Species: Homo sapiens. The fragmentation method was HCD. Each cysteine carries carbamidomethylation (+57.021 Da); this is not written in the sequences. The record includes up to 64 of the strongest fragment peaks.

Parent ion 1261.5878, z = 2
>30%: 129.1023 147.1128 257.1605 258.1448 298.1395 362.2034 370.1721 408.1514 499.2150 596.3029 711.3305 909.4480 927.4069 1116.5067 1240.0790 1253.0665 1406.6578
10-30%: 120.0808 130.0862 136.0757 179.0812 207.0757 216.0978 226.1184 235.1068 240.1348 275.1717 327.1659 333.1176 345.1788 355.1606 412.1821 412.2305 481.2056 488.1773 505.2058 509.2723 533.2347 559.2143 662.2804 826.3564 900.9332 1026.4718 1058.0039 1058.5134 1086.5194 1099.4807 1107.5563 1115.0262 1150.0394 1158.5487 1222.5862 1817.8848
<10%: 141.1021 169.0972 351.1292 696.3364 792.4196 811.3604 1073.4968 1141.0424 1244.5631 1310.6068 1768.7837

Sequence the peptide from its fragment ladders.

At charge 2+, a precursor m/z of 1261.5878 gives a neutral mass of 2521.161 Da.

y ions in order from the C-terminus, measured from water plus a proton (19.018):
y1 147.1128: +128.0950 = K
y2 275.1717: +128.0589 = Q
y3 362.2034: +87.0317 = S
y4 509.2723: +147.0689 = F
y5 596.3029: +87.0306 = S
y6 711.3305: +115.0276 = D
y7 826.3564: +115.0259 = D
y8 927.4069: +101.0505 = T
y9 1026.4718: +99.0649 = V
y 1406.6578: +380.1860 = a gap of unknown composition
y 1817.8848: +411.2270 = a gap of unknown composition
Whole peptide (MH+) minus the last y ion: 704.28 = a gap of unknown composition

b series from the N-terminal end, starting value H+ (1.007):
b1 207.0757: +206.0684 = Y with the terminal +43.01
b3 351.1292: +144.0535 = a gap consistent with G + S
b4 408.1514: +57.0222 = G
b5 505.2058: +97.0544 = P
b 1116.5067: +611.3009 = a gap of unknown composition
b 1310.6068: +194.1001 = a gap consistent with G + H, or P + P

Across the two ladders, b 505.2058 to the complement of y 1817.8848: 200.09 = a gap consistent with A + E
Across the two ladders, b 1310.6068 to the complement of y 1026.4718: 186.10 = W

Sequence with mass gaps: (+43.01)-Y{144.0535}GP{200.09}{411.2270}{194.1001}WVTDDSFSQK.

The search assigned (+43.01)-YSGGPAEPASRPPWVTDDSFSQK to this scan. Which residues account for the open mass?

144.0535 Da is SG, whose residues add up to 144.053.
200.09 Da is AE, whose residues add up to 200.080.
411.2270 Da is PASR, whose residues add up to 411.223.
194.1001 Da is PP, whose residues add up to 194.106.
Peptide mass: 2521.151 Da (calculated).

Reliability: 99%
Labelled peaks:
120.0808  immonium F
129.1023  y1-H2O
130.0862  y1-NH3
136.0757  immonium Y
141.1021  internal PA-CO
147.1128  y1
169.0972  internal PA
179.0812  a1
207.0757  b1
216.0978  internal SQ
226.1184  internal GPA
235.1068  internal SF
257.1605  y2-H2O
258.1448  y2-NH3
275.1717  y2
298.1395  internal PAE
333.1176  b3-H2O
345.1788  y3-NH3
351.1292  b3
355.1606  internal GPAE
362.2034  y3
408.1514  b4
412.2305  internal PASR
505.2058  b5
509.2723  y4
596.3029  y5
696.3364  internal PPWVTD
711.3305  y6
826.3564  y7
900.9332  y16-NH3^2+
909.4480  y16^2+
927.4069  y8
1026.4718  y9
1058.0039  y19^2+
1058.5134  y19^2+ M+1
1086.5194  y20^2+
1099.4807  b11-NH3
1115.0262  y21^2+
1116.5067  b11
1150.0394  y22-NH3^2+
1158.5487  y22^2+
1253.0665  prec-NH3^2+
1310.6068  b13
1406.6578  y12
1817.8848  y16